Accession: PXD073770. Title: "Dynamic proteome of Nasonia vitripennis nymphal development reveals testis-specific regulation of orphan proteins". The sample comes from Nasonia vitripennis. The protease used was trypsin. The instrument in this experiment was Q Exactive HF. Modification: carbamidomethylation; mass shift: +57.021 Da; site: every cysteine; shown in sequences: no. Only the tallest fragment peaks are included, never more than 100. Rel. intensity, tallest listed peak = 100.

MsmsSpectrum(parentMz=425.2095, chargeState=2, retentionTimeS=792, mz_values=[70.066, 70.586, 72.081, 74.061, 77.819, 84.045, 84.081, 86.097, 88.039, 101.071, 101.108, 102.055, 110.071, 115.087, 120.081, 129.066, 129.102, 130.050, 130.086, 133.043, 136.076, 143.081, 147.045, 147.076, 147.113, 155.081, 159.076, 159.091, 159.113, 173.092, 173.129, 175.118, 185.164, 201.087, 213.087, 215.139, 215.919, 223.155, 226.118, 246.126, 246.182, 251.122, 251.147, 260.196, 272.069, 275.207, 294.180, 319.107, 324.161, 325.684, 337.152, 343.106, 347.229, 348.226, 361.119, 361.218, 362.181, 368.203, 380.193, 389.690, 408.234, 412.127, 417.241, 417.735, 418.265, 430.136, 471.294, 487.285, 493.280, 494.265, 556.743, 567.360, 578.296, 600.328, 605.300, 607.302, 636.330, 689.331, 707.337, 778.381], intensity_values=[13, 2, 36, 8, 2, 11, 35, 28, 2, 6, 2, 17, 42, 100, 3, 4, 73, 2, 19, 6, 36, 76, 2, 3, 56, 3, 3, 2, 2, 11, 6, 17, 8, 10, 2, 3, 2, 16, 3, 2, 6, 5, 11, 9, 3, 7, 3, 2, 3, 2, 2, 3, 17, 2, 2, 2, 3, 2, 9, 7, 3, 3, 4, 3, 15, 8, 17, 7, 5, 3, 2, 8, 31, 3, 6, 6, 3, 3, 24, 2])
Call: AAECASIK
Assignment confidence: confident, 99%
Runners-up: none close
Mods: only the fixed ones | Elemental formula: C34H60N10O13S | Monoisotopic mass: 848.4062 Da | Error: -2.1 ppm | Cleavages seen: 7 of 7 | Residues the ladder does not order: none
Interpreted peaks: 147.113 -> y1, 260.196 -> y2, 347.229 -> y3, 418.265 -> y4, 578.296 -> y5, 707.337 -> y6, 778.381 -> y7, 389.690 -> y7^2, 143.081 -> b2, 129.102 -> y1-H2O, 130.086 -> y1-NH3, 689.331 -> y6-H2O, 115.087 -> a2, 159.076 -> internal AS, 173.092 -> internal AE-CO, 201.087 -> internal AE, 319.107 -> internal CAS, 343.106 -> internal AEC-H2O, 361.119 -> internal AEC, 84.045 -> immonium E-H2O, 84.081 -> immonium K-NH3, 86.097 -> immonium L/I, 101.108 -> immonium K, 102.055 -> immonium E, 133.043 -> immonium C(cam)